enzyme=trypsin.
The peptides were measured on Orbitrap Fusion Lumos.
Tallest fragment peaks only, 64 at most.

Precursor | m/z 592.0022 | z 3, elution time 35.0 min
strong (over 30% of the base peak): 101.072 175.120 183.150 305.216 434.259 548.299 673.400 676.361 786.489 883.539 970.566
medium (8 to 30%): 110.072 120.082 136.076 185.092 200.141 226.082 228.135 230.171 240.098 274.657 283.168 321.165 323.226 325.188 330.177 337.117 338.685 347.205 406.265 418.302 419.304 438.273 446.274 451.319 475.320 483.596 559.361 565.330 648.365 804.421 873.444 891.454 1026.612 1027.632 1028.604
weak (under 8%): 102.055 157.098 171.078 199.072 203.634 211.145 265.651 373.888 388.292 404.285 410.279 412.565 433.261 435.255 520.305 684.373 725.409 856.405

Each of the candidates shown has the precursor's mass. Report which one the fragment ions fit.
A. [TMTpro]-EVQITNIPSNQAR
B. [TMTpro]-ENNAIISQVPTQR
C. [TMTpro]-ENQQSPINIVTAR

C, that is, [TMTpro]-ENQQSPINIVTAR. Matched b and y ions stand at 2 for A, 3 for B and 13 for C.

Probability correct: 99%
Peak assignments:
101.072,immonium Q
102.055,immonium E
157.098,int. SP-CO
175.120,y1
183.150,int. PI-CO
185.092,int. SP
200.141,int. IN-CO
211.145,int. PI
228.135,int. IN
305.216,whole tag
325.188,int. PIN
330.177,y3-NH3
347.205,y3
406.265,a1
434.259,b1
438.273,int. PINI
446.274,y4
520.305,a2
548.299,b2
559.361,y5
648.365,a3
673.400,y6
676.361,b3
786.489,y7
804.421,b4
873.444,b5-H2O
883.539,y8
891.454,b5
970.566,y9